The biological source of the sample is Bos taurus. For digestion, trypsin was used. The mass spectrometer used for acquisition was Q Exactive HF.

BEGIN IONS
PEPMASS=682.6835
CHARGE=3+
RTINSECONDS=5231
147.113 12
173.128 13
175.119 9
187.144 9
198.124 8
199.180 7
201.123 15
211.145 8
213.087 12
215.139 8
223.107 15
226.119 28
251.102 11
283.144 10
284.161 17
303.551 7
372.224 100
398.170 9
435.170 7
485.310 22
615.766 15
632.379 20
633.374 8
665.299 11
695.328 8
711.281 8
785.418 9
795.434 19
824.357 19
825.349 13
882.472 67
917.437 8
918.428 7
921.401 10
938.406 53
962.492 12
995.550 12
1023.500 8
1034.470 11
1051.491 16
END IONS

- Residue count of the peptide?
  Number of residues: 16.

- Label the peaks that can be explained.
  147.11 -> y1; 372.22 -> y3; 485.31 -> y4; 632.38 -> y5; 795.43 -> y6; 882.47 -> y7; 995.55 -> y8; 211.15 -> b2; 695.33 -> b5; 824.36 -> b6; 938.41 -> b7; 1051.49 -> b8; 1034.47 -> b8-NH3; 1023.50 -> a8; 173.13 -> internal LS-CO; 198.12 -> internal PQ-CO; 201.12 -> internal LS; 223.11 -> internal SY-CO; 226.12 -> internal PQ; 251.10 -> internal SY; 398.17 -> internal SYF; 435.17 -> internal PC(+71.04)Y; 711.28 -> internal PC(+71.04)YFE

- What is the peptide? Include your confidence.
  {"LPC(+71.04)YFENLLSYFLPQK": 0.99}

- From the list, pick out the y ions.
  y1, y3, y4, y5, y6, y7 and y8.

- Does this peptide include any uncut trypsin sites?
  Zero.